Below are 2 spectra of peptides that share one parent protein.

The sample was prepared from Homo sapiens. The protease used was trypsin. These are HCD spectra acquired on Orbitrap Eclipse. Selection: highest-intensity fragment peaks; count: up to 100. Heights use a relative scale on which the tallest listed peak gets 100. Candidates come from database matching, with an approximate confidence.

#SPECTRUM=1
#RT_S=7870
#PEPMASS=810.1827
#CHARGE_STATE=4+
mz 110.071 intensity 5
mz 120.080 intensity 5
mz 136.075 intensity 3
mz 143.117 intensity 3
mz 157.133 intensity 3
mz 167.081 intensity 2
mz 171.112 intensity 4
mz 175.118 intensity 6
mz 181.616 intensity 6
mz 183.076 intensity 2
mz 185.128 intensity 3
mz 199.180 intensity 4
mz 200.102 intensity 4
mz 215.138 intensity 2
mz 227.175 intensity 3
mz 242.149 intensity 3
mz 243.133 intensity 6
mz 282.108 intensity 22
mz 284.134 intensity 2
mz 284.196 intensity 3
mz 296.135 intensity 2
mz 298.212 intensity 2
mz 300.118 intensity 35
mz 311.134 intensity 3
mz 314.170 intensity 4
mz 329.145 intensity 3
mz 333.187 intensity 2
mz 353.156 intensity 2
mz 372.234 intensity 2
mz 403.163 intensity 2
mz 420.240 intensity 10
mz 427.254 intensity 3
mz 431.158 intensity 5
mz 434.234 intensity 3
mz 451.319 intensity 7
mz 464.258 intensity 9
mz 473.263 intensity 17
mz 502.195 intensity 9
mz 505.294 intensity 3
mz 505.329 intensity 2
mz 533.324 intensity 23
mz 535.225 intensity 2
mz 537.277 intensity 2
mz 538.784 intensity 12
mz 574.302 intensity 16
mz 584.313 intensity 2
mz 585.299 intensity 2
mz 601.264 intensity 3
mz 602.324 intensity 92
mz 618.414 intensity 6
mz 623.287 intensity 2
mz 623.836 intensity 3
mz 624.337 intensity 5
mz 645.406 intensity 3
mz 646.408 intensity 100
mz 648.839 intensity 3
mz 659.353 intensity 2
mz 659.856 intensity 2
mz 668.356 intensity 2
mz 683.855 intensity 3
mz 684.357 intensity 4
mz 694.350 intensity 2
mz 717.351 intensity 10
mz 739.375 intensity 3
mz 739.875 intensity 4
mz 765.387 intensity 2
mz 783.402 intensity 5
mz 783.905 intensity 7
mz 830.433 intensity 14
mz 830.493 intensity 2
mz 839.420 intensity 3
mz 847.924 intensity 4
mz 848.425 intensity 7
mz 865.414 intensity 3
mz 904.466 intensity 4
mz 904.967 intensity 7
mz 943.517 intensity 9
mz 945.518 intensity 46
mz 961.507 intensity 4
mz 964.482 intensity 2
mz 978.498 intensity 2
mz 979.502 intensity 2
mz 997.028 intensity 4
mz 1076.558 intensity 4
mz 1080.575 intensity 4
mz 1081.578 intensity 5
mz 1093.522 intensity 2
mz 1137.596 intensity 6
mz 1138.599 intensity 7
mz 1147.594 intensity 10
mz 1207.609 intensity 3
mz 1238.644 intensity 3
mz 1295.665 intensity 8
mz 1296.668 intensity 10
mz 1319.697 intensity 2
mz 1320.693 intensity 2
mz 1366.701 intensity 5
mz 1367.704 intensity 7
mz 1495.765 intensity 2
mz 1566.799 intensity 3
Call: [TMTpro]-DLLPSDMAVALLEAQAGTGHIIDPATSAR
Assignment confidence: 0.99
Could also be: none found
Peak annotations: 175.118 is y1 | 333.187 is y3 | 434.234 is y4 | 602.324 is y6 | 717.351 is y7 | 830.433 is y8 | 943.517 is y9 | 1080.575 is y10 | 1137.596 is y11 | 1238.644 is y12 | 1295.665 is y13 | 1366.701 is y14 | 683.855 is y14(2+) | 783.402 is y16(2+) | 847.924 is y17(2+) | 904.466 is y18(2+) | 1081.578 is y22(2+) | 420.240 is b1 | 533.324 is b2 | 646.408 is b3 | 830.493 is b5 | 945.518 is b6 | 1076.558 is b7 | 1147.594 is b8 | 584.313 is y6-H2O | 585.299 is y6-NH3 | 739.375 is y15-NH3(2+) | 505.329 is a2 | 618.414 is a3 | 143.117 is int. AV-CO | 157.133 is int. AL-CO | 171.112 is int. AV | 185.128 is int. AL | 199.180 is int. LL-CO | 200.102 is int. AQ | 215.138 is int. LE-CO | 227.175 is int. LL | 242.149 is int. AVA | 243.133 is int. LE | 282.108 is int. PSD-H2O | 284.196 is int. VAL | 296.135 is int. TGH | 298.212 is int. ALL | 300.118 is int. PSD | 311.134 is int. EAQ-H2O | 314.170 is int. LEA | 329.145 is int. EAQ | 353.156 is int. GTGH | 427.254 is int. ALLE | 431.158 is int. PSDM | 502.195 is int. PSDMA | 601.264 is int. PSDMAV | 110.071 is H immonium | 684.357 is y14(2+) 13C | 739.875 is y15-NH3(2+) 13C | 783.905 is y16(2+) 13C | 848.425 is y17(2+) 13C | 904.967 is y18(2+) 13C | 1138.599 is y11 13C | 1296.668 is y13 13C | 1367.704 is y14 13C

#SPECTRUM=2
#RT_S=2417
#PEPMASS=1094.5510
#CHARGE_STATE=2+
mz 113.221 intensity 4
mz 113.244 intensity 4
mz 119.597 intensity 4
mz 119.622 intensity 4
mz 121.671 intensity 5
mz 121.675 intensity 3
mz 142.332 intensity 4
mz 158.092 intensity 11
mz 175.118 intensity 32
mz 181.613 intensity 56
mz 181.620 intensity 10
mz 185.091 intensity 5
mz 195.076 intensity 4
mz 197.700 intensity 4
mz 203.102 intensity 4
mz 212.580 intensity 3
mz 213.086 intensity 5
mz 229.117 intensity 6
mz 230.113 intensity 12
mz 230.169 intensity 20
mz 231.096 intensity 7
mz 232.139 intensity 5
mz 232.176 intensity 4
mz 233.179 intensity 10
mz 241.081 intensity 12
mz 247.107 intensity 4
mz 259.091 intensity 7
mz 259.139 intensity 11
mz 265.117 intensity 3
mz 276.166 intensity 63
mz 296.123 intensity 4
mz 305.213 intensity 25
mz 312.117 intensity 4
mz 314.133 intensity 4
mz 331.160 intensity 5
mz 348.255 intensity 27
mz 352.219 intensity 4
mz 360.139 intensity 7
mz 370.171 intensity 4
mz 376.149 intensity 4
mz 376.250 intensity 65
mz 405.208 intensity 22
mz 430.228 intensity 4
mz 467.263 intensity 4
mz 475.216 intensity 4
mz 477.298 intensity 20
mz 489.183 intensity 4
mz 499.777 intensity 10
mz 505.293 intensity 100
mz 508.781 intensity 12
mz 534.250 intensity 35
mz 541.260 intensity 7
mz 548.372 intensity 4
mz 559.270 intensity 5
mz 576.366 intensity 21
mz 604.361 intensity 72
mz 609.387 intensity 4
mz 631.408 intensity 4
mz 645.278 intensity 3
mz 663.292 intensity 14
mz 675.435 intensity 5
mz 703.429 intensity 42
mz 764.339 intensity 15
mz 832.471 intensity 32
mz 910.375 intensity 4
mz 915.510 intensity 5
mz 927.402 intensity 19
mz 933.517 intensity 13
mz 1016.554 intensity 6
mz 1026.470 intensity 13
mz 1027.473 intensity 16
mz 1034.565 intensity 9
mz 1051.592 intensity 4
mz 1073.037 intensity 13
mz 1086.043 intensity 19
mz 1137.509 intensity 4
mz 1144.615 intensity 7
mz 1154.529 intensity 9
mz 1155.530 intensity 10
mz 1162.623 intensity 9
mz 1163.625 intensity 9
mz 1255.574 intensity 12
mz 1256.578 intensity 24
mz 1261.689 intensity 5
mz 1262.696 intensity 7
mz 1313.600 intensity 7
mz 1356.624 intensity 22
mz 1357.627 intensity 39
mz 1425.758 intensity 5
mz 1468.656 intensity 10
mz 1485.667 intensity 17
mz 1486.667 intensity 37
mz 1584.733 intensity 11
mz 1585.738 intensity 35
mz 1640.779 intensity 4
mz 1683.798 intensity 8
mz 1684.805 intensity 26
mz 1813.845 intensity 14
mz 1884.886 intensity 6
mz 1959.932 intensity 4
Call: [TMTpro]-AEVVETTQVYTEEETR
Assignment confidence: 0.99
Could also be: none found
Peak annotations: 175.118 is y1 | 276.166 is y2 | 405.208 is y3 | 534.250 is y4 | 663.292 is y5 | 764.339 is y6 | 927.402 is y7 | 1026.470 is y8 | 1154.529 is y9 | 1255.574 is y10 | 1356.624 is y11 | 1485.667 is y12 | 1584.733 is y13 | 1683.798 is y14 | 376.250 is b1 | 505.293 is b2 | 604.361 is b3 | 703.429 is b4 | 832.471 is b5 | 933.517 is b6 | 1034.565 is b7 | 1162.623 is b8 | 1261.689 is b9 | 158.092 is y1-NH3 | 259.139 is y2-NH3 | 645.278 is y5-H2O | 910.375 is y7-NH3 | 1137.509 is y9-NH3 | 915.510 is b6-H2O | 1016.554 is b7-H2O | 1144.615 is b8-H2O | 348.255 is a1 | 477.298 is a2 | 576.366 is a3 | 675.435 is a4 | 1086.043 is precursor-NH3(2+) | 185.091 is int. TT-H2O | 203.102 is int. TT | 213.086 is int. ET-H2O | 229.117 is int. EV | 230.113 is int. TQ | 231.096 is int. ET | 241.081 is int. EE-H2O | 247.107 is int. YT-H2O | 259.091 is int. EE | 265.117 is int. YT | 331.160 is int. TTQ | 360.139 is int. TEE | 430.228 is int. TTQV | 489.183 is int. TEEE | 305.213 is intact tag | 1027.473 is y8 13C | 1155.530 is y9 13C | 1163.625 is b8 13C | 1262.696 is b9 13C

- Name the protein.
  Plectin (PLEC, Q15149).